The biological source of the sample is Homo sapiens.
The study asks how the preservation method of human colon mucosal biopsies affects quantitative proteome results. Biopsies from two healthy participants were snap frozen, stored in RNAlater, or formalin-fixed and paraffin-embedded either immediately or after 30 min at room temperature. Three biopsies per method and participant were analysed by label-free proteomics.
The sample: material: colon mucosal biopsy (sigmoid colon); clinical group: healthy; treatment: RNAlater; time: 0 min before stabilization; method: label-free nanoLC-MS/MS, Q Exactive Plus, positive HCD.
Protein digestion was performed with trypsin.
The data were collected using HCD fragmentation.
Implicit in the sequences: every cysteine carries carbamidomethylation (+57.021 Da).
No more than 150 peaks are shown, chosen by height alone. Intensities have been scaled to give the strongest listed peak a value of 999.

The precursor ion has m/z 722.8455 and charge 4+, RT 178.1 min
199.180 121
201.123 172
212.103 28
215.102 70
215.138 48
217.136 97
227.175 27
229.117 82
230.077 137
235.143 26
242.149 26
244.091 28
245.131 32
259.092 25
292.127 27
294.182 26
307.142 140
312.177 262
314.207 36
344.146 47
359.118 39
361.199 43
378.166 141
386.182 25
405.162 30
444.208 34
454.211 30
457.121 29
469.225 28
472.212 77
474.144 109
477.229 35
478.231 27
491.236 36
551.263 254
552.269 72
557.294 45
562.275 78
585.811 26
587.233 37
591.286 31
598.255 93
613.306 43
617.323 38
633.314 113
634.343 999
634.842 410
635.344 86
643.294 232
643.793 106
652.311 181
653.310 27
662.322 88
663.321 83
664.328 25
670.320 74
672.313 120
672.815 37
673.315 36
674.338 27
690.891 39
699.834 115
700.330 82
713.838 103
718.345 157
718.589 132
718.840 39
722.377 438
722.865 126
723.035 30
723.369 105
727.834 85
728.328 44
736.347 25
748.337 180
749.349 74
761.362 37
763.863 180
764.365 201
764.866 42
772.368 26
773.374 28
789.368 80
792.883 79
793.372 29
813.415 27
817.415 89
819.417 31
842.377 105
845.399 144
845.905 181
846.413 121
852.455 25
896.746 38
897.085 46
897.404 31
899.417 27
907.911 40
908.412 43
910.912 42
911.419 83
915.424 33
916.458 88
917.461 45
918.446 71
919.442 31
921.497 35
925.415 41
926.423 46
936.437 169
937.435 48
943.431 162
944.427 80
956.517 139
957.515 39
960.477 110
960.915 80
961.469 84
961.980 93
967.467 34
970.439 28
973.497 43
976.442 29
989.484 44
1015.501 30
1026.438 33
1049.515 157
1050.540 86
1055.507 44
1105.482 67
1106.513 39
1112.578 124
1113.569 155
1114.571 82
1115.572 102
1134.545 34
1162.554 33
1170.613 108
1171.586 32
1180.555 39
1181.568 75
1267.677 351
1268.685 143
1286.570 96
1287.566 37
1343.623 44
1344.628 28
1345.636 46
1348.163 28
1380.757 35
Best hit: QAGSDRPFTLDDLQYMIFHTPFCK picked at isotope +1 (probable)
Modified residues: only the fixed ones; Formula: C130H191N33O38S2; Monoisotopic mass: 2886.3469 Da; Share of listed intensity explained: 34%; From protein: Hydroxymethylglutaryl-CoA synthase, mitochondrial (HMGCS2, P54868); Residues: 283-306; Species: Homo sapiens; Order not shown by the fragments: Q1-A2, G3-L10, C23-K24
Fragment annotation: y_2 = 307.142; internal LDD = 344.146; y_6-18(2+) = 386.182; y_3 = 454.211; b_9-17(2+) = 472.212; internal FTLD = 477.229; y_11(3+) = 491.236; y_4 = 551.263; y_4+i = 552.269; b_6-17 = 598.255; b_12-18(2+) = 643.294; b_12-18(2+)+i = 643.793; y_5 = 652.311; y_5+i = 653.310; y_10(2+) = 672.313; y_22(4+) = 672.815; b_13-18(2+) = 699.834; b_13-18(2+)+i = 700.330; y_11-17(2+) = 727.834; y_11(2+) = 736.347; b_14-18(2+) = 763.863; b_14-18(2+)+i = 764.365; b_14-18(2+)+2i = 764.866; y_6 = 789.368; y_12(2+) = 792.883; b_8-17 = 842.377; b_15-18(2+) = 845.399; b_15-18(2+)+i = 845.905; b_15-18(2+)+2i = 846.413; y_22(3+) = 896.746; y_22(3+)+i = 897.085; y_14(2+) = 907.911; y_14(2+)+i = 908.412; b_16-18(2+) = 910.912; b_16-18(2+)+i = 911.419; y_7 = 936.437; y_7+i = 937.435; b_9-17 = 943.431; b_9-17+i = 944.427; b_17-18(2+) = 967.467; y_8 = 1049.515; y_9-18 = 1162.554; y_9 = 1180.555; y_9+i = 1181.568; b_12-17 = 1286.570; b_12-17+i = 1287.566; y_10 = 1343.623; y_10+i = 1344.628; y_10+2i = 1345.636